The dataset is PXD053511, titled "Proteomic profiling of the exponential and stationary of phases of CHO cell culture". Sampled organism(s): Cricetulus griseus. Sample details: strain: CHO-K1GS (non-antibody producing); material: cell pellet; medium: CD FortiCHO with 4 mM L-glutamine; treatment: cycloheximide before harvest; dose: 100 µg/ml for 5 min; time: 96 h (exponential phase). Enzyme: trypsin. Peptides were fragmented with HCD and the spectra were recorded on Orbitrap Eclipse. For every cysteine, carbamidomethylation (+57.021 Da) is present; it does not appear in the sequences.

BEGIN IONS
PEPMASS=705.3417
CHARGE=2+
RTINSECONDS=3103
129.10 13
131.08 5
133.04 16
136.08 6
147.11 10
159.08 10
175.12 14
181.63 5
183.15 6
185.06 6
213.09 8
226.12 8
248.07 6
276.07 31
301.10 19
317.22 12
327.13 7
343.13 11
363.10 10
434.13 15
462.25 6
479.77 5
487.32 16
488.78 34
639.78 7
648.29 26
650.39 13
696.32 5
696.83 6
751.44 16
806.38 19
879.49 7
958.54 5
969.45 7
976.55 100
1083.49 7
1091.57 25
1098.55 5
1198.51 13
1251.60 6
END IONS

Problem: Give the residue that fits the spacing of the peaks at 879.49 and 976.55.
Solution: Between the peaks lies a gap of 97.06, matching proline (P), for which the residue mass is 97.05.

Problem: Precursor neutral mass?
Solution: 1408.669 Da, the result of (m/z minus 1.00728) times 2.

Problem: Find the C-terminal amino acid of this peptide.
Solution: Lysine, i.e. K.

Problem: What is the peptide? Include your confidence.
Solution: ASCDPQTYGIGLK
Chance of being right: 99%
Not ruled out: none

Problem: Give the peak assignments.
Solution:
ion	m/z
y1	147.11
y3	317.22
y5	487.32
y6	650.39
y7	751.44
y8	879.49
y9	976.55
y9²⁺	488.78
y10	1091.57
y11	1251.60
b2	159.08
b4	434.13
y1-H2O	129.10
y9-H2O	958.54
y9-H2O²⁺	479.77
b3-H2O	301.10
a2	131.08
precursor-NH3²⁺	696.83
int. DP	213.09
int. PQ	226.12
int. SC	248.07
int. CD	276.07
int. SCD	363.10
immonium C(cam)	133.04
immonium Y	136.08

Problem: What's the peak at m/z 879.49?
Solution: The ion y8 accounts for m/z 879.49: the last 8 residues (QTYGIGLK), charge 1+.

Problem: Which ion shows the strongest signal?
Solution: The ion at m/z 976.55 is y9, corresponding to the last 9 residues (PQTYGIGLK), charge 1+.

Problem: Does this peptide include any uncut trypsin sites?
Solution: Missed sites: 0.